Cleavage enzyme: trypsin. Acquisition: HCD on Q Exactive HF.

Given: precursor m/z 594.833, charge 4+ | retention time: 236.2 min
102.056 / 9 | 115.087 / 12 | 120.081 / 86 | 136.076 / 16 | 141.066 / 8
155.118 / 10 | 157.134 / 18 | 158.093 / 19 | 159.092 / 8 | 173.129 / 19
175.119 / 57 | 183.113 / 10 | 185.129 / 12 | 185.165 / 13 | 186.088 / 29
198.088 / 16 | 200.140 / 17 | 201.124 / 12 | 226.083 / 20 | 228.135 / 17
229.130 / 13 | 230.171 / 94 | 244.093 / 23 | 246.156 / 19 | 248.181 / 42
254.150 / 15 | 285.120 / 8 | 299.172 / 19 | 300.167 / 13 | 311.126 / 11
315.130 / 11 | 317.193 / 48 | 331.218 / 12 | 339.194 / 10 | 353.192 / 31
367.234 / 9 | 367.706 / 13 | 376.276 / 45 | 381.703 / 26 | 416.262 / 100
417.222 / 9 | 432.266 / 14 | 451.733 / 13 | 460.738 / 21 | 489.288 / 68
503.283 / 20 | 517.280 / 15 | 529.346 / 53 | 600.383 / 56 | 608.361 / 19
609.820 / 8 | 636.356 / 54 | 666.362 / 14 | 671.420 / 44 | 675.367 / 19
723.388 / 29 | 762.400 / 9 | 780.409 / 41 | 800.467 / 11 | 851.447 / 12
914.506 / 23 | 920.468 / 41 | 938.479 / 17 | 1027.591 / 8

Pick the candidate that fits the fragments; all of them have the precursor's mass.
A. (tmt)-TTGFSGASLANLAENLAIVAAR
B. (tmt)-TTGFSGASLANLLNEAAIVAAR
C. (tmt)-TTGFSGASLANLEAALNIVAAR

B = (tmt)-TTGFSGASLANLLNEAAIVAAR. Matched ions (b and y): 15 for A, 18 for B and 14 for C.

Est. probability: 99%
Annotation: 102.056 Imm-E, 120.081 Imm-F, 157.134 internal-LA-CO, 158.093 y1-NH3, 173.129 internal-SL-CO, 175.119 y1, 183.113 internal-SL-H2O, 185.129 internal-LA, 186.088 internal-AN, 200.140 internal-NL-CO, 201.124 internal-SL, 226.083 internal-NE-H2O, 228.135 internal-NL, 229.130 y2-NH3, 230.171 intact tag, 244.093 internal-NE, 246.156 y2, 299.172 internal-LAN, 300.167 y3-NH3, 315.130 internal-NEA, 317.193 y3, 331.218 b1, 416.262 y4, 432.266 b2, 489.288 b3, 529.346 y5, 600.383 y6, 608.361 a4, 636.356 b4, 671.420 y7, 723.388 b5, 762.400 b6-H2O, 780.409 b6, 800.467 y8, 851.447 b7, 914.506 y9, 920.468 b8-H2O, 938.479 b8, 1027.591 y10